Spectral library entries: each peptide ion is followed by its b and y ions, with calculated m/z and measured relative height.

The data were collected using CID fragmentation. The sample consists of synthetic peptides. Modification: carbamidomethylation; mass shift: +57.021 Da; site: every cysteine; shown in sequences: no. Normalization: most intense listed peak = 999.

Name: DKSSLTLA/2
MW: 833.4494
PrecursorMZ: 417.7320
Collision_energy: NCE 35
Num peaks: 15
203.14 289 y2
244.13 157 b2
266.14 2 b5^2
304.19 217 y3
316.67 34 b6^2
331.16 46 b3
373.21 999 b7^2
417.27 1 y4
418.19 1 b4
504.30 25 y5
531.28 324 b5
591.33 249 y6
632.33 641 b6
719.43 3 y7
745.41 744 b7

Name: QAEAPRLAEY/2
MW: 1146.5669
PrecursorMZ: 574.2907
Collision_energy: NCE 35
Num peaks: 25
182.08 180 y1
200.10 44 b2
311.12 91 y2
326.18 1 y5^2
327.17 1 b6^2
329.15 65 b3
374.70 49 y6^2
382.16 75 y3
400.18 49 b4
410.22 83 y7^2
419.23 12 b8^2
474.74 225 y8^2
483.75 200 b9^2
495.24 38 y4
497.24 3 b5
510.26 16 y9^2
651.35 32 y5
653.34 11 b6
748.40 999 y6
766.42 14 b7
819.44 195 y7
837.46 60 b8
948.48 186 y8
966.50 42 b9
1019.52 12 y9

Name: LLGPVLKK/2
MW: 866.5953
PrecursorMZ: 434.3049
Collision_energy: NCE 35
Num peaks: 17
147.11 19 y1
227.18 201 b2
244.18 1 y4^2
275.21 14 y2
284.20 44 b3
292.71 7 y5^2
321.22 159 y6^2
377.76 129 y7^2
381.25 1 b4
388.29 17 y3
480.32 11 b5
487.36 5 y4
584.41 85 y5
593.40 35 b6
641.43 999 y6
721.50 43 b7
754.52 59 y7

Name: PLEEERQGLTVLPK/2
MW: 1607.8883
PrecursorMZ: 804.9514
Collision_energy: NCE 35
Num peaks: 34
244.17 139 y2
340.19 26 b3
357.25 89 y3
456.32 19 y4
469.23 35 b4
470.23 18 b8^2
506.32 4 y9^2
526.77 45 b9^2
557.37 43 y5
570.84 25 y10^2
577.30 222 b10^2
598.27 42 b5
626.83 231 b11^2
635.36 92 y11^2
670.45 11 y6
683.37 83 b12^2
699.88 48 y12^2
727.47 45 y7
731.90 49 b13^2
754.37 69 b6
756.43 53 y13^2
855.53 22 y8
882.43 36 b7
939.45 18 b8
1011.63 82 y9
1052.54 106 b9
1140.67 54 y10
1153.58 58 b10
1252.65 275 b11
1269.72 26 y11
1365.74 999 b12
1398.76 11 y12
1462.79 2 b13
1511.84 1 y13